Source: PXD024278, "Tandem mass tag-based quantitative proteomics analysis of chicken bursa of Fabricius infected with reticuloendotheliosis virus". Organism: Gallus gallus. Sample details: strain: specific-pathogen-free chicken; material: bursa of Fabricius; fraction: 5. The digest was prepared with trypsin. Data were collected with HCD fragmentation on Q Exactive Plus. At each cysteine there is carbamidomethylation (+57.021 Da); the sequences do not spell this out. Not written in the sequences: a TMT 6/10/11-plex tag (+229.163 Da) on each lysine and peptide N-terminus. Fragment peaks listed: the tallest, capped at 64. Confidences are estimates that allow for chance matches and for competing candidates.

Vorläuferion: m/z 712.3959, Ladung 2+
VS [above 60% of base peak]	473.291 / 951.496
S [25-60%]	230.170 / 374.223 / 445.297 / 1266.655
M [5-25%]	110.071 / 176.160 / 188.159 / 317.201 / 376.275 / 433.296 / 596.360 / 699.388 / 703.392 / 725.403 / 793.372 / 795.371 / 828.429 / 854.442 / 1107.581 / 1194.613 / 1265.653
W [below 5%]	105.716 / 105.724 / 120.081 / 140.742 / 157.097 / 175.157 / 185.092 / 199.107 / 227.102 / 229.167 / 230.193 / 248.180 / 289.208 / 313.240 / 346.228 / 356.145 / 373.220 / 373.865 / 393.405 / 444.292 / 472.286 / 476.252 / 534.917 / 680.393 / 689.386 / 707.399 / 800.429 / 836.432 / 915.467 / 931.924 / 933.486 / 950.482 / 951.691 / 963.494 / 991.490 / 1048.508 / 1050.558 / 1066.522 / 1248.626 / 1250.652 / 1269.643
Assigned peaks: 376.275 is y1+; 433.296 is y2+; 596.360 is y3+; 725.403 is y4+; 854.442 is y5+; 951.496 is y6+; 476.252 is y6++; 1050.558 is y7+; 1107.581 is y8+; 317.201 is b1+; 374.223 is b2+; 473.291 is b3+; 699.388 is b5+; 828.429 is b6+; 991.490 is b7+; 1048.508 is b8+; 707.399 is y4-H2O+; 836.432 is y5-H2O+; 933.486 is y6-H2O+; 289.208 is a1+; 346.228 is a2+; 445.297 is a3+; 800.429 is a6+; 963.494 is a7+; 703.392 is parent-H2O++; 157.097 is internal GV; 199.107 is internal PE-CO; 227.102 is internal PE; 356.145 is internal PEE; 230.170 is tag ion
Plausible peptides:
  SGVPEEYGK: very high, 99%
Modified residues: only the fixed ones
Formula: C58[13C]8H104N12[15N]2O20
Theoretical neutral mass: 1422.7760 Da
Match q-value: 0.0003
Protein: 2',3'-cyclic-nucleotide 3'-phosphodiesterase (CNP, A0A8V0ZSX0)
Protein positions: 203-211
Order taken from the database: none